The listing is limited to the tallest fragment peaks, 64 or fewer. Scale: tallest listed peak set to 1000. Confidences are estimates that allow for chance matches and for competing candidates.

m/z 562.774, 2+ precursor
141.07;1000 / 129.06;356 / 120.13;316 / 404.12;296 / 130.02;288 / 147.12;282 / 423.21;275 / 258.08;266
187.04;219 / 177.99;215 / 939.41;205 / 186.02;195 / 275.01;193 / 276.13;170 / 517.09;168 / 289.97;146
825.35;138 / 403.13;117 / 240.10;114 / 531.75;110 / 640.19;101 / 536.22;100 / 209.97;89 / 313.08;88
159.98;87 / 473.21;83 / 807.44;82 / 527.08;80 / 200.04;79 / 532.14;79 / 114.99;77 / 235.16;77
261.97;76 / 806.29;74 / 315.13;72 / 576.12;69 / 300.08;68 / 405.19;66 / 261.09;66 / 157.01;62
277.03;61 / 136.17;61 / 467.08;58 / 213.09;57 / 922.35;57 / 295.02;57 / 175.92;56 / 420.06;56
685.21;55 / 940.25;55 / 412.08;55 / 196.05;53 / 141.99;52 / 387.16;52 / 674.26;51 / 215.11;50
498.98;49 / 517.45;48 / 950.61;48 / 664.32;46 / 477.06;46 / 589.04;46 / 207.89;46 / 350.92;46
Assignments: 147.12 y1 | 276.13 y2 | 423.21 y3 | 536.22 y4 | 825.35 y6 | 939.41 y7 | 186.02 b1 | 300.08 b2 | 129.06 y1-H2O | 258.08 y2-H2O | 807.44 y6-H2O | 922.35 y7-NH3 | 685.21 b5-NH3 | 120.13 F immonium | 940.25 y7 isotope
Suggested sequence: [+57.0215]-KNC[+57.0215]ELFEK
Match confidence: leaning
Lower-ranked matches: K[+57.0215]NC[+57.0215]ELFEK [doubtful]
The peaks do not settle the modification site.
Observed mass: 1123.533 Da

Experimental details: The protease used was trypsin. Peptide fragmentation: HCD. Expect fragment mass errors of up to 0.5 m/z.